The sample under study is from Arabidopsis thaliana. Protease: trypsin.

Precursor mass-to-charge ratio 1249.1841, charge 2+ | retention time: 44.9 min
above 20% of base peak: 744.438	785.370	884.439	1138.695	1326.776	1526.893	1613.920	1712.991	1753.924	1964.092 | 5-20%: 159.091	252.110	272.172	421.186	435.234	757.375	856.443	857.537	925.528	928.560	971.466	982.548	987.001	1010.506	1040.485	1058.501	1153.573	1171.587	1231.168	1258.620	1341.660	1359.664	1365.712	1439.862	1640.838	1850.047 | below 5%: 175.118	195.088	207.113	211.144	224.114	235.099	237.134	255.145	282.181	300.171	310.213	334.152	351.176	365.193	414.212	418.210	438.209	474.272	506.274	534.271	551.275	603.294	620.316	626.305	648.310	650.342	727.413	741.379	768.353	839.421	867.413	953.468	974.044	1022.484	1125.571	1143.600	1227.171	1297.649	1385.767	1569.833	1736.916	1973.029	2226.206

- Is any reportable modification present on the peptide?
  None.

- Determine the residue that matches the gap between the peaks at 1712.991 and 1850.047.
  A gap of 137.056 fits histidine (H), residue mass 137.059.

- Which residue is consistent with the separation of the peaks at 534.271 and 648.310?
  The difference is 114.039, which corresponds to asparagine (N), residue mass 114.043.

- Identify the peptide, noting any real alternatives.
  SFWINHVSSLSTPLAIPLVYPR, 0.99

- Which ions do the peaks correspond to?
  159.091: imm W | 175.118: y1+ | 207.113: a2+ | 211.144: internal PL | 224.114: internal NH-CO | 237.134: internal HV | 252.110: internal NH | 255.145: y2-NH3+ | 272.172: y2+ | 282.181: internal PLA | 300.171: internal WI | 310.213: internal PLV | 334.152: internal FW | 351.176: internal NHV | 365.193: internal INH | 414.212: internal WIN | 418.210: y3-NH3+ | 421.186: b3+ | 435.234: y3+ | 438.209: internal NHVS | 506.274: a4+ | 534.271: b4+ | 551.275: internal WINH | 620.316: a5+ | 648.310: b5+ | 727.413: y6-NH3+ | 744.438: y6+ | 757.375: a6+ | 785.370: b6+ | 856.443: a7+ | 867.413: b7-NH3+ | 884.439: b7+ | 925.528: y17++ | 928.560: y8+ | 953.468: b8-H2O+ | 971.466: b8+ | 974.044: y18-NH3++ | 1040.485: b9-H2O+ | 1058.501: b9+ | 1138.695: y10+ | 1153.573: b10-H2O+ | 1171.587: b10+ | 1258.620: b11+ | 1326.776: y12+ | 1341.660: b12-H2O+ | 1359.664: b12+ | 1439.862: y13+ | 1526.893: y14+ | 1613.920: y15+ | 1640.838: b15+ | 1712.991: y16+ | 1753.924: b16+ | 1850.047: y17+ | 2226.206: b20+

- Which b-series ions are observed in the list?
  b3, b4, b5, b6, b7, b8, b9, b10, b11, b12, b15, b16 and b20.

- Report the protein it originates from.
  Protein transport protein SEC24 B (SEC24B, Q9M291), residues 929 to 950 (other genes whose proteins hold it: 4).

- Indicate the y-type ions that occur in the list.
  y1, y2, y3, y6, y8, y10, y12, y13, y14, y15, y16 and y17.

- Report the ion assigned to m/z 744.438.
  m/z 744.438 = y6+; the last 6 residues (PLVYPR), charge 1+.